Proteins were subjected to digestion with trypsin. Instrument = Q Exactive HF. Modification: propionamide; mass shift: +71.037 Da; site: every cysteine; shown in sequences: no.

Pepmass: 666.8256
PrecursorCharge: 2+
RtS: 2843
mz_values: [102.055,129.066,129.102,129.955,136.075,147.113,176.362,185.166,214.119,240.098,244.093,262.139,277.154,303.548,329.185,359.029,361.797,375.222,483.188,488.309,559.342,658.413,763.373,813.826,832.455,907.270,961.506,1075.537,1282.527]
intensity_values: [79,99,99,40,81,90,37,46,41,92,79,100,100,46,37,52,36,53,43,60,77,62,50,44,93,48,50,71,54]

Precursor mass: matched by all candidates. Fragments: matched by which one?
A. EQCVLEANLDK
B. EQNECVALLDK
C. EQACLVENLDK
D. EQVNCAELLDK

Option B.

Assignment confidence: very strong, 99%
Fragment ions:
a1	102.055
y1-H2O	129.102
y1	147.113
b2-H2O	240.098
NE internal	244.093
y2	262.139
y3	375.222
b4-H2O	483.188
y4	488.309
y5	559.342
y6	658.413
y7	832.455
y8	961.506
y9	1075.537